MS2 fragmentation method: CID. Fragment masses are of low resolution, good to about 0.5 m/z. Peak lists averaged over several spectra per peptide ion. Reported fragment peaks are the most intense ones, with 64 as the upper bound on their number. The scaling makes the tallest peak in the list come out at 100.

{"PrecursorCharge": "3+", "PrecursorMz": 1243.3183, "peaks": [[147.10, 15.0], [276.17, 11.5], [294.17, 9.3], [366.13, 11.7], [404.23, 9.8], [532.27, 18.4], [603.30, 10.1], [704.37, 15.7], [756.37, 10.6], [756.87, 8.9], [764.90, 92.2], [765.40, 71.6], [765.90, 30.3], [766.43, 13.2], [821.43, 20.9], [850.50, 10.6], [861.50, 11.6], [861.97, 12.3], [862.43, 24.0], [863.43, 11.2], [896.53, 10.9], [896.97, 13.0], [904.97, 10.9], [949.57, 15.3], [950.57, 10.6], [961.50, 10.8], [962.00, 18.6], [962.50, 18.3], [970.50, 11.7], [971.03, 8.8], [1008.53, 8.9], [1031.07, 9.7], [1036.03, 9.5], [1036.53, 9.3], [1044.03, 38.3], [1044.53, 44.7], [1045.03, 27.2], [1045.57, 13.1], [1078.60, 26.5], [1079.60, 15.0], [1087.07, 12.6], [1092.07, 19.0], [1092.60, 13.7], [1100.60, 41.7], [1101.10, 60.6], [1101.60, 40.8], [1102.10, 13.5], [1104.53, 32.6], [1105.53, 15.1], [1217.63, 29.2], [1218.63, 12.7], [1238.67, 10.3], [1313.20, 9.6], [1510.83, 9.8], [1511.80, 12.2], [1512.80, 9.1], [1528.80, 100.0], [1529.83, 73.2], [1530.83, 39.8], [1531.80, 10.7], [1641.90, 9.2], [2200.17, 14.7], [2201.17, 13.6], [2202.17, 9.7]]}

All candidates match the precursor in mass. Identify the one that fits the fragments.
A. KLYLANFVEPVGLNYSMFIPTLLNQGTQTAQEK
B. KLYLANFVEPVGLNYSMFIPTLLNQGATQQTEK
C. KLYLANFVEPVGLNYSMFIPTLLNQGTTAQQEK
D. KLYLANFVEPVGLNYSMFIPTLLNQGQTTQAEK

KLYLANFVEPVGLNYSMFIPTLLNQGTTAQQEK, option C. Series b and y, matched ions: 22 for A, 20 for B, 24 for C and 20 for D.

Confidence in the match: almost certain
Fragment matches:
ion	m/z
y14	1528.80
y14(2+)	764.90
y14 M+1	1529.83
b18(2+)	1044.53
b19(2+)	1100.60
y10	1104.53
y11	1217.63
b9	1078.60
y8	862.43
y15(2+)	821.43
b19-NH3(2+) or b19-H2O(2+)	1092.07
y4	532.27
y6	704.37
b8	949.57
y10 M+1	1105.53
b9 M+1	1079.60
y1	147.10
b19	2200.17
b19 M+1	2201.17
y11 M+1	1218.63
y14-NH3	1511.80
b17(2+)	970.50
b15(2+)	861.50
y2	276.17
y8 M+1	863.43
b16(2+)	904.97
b17-H2O(2+)	961.50
b8 M+1	950.57
b7	850.50
y5	603.30
y3	404.23
y14-H2O	1510.83
b23(2+)	1313.20
y15	1641.90